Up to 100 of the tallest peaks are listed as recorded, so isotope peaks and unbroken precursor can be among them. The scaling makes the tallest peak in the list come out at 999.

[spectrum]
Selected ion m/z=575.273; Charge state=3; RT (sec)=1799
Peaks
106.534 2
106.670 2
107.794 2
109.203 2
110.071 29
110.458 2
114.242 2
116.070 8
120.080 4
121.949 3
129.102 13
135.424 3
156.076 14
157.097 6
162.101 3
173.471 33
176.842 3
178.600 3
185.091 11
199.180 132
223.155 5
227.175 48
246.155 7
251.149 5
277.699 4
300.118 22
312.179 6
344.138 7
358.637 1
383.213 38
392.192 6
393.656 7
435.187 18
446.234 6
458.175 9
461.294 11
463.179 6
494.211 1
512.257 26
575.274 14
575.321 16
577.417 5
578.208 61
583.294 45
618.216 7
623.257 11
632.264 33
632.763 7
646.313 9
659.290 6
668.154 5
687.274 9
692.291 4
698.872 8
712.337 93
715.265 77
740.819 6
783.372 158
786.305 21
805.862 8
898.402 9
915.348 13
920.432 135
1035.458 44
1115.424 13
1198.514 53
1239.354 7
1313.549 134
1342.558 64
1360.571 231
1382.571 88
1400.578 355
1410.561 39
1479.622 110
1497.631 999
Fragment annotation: 156.076 [y1+], 312.179 [y2+], 383.213 [y3+], 512.257 [y4+], 583.294 [y5+], 712.337 [y6+], 783.372 [y7+], 392.192 [y7++], 920.432 [y8+], 1035.458 [y9+], 1198.514 [y10+], 1313.549 [y11+], 1400.578 [y12+], 1497.631 [y13+], 805.862 [y14++], 227.175 [b2+], 1382.571 [y12-H2O+], 1479.622 [y13-H2O+], 199.180 [a2+], 575.274 [precursor+++], 157.097 [int. PS-CO], 185.091 [int. PS], 300.118 [int. PSD], 463.179 [int. PSDY], 578.208 [int. PSDYD], 715.265 [int. PSDYDH], 110.071 [imm(H)]
Suggested sequence: ILPSDYDHAEAEARH - 99%
PTMs: none
Calculated monoisotopic mass: 1722.7962 Da
Share of listed intensity explained: 80%
Backbone bonds with an ion: 14 of 14
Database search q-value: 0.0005
Protein match: Calumenin (CALU, O43852)
Residues: 258-272
Measured neutral mass: 1722.797 Da
Residues whose order the peaks leave open: none

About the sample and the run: The specimen is from Homo sapiens. The sample: material: B lymphoblastoid cells (EBV-transformed), HLA-DQ8 immunopurified peptides; extract: anti-HLA-DQ immunoaffinity, acid elution. These are peptides measured without any protease digest. Acquisition instrument: Orbitrap Fusion.